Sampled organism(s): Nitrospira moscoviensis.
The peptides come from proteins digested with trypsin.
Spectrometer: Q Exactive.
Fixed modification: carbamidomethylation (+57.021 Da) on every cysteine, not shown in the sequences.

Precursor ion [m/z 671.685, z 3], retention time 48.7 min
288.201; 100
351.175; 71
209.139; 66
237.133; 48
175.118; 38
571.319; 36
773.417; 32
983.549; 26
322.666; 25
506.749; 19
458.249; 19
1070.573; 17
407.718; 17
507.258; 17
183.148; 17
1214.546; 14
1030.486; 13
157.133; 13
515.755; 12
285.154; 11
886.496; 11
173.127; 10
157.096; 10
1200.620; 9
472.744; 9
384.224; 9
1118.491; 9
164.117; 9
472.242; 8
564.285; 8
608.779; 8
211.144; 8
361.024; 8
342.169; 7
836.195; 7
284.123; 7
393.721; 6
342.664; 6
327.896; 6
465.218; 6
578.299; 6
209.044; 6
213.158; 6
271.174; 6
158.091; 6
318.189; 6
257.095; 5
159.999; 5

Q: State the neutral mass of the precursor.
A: The calculation (m/z − 1.00728) × 3 returns 2012.033 Da.

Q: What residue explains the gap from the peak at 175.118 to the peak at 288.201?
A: A difference of 113.083 is observed; it matches leucine or isoleucine (L/I), residue mass 113.084.

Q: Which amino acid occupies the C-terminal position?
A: Arginine, written R.

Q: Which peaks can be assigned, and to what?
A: 288.201 (y2) | 351.175 (b7²⁺) | 209.139 (a2) | 237.133 (b2) | 175.118 (y1) | 571.319 (y5) | 773.417 (y7) | 983.549 (y9) | 322.666 (b6²⁺) | 506.749 (b10-H2O²⁺) | 1070.573 (y10) | 407.718 (b8²⁺) | 183.148 (internal PL-CO) | 515.755 (b10²⁺) | 886.496 (y8) | 157.096 (internal VG) | 472.744 (b9²⁺ 13C) | 472.242 (b9²⁺) | 564.285 (b11²⁺) | 211.144 (internal PL) | 342.169 (b7-H2O²⁺) | 284.123 (internal PAD) | 342.664 (b7-NH3²⁺) | 271.174 (y2-NH3) | 158.091 (y1-NH3) | 318.189 (b3-H2O)

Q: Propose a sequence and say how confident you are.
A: HVVGNHGLESPLTTPADLR
Est. probability: 0.99

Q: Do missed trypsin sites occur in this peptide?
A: There are none.

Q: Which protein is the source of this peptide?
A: Putative Trehalose-phosphatase (NITMOv2_2495, A0A0K2GD95), residues 83 to 101.

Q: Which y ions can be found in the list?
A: y1, y2, y5, y7, y8, y9 and y10.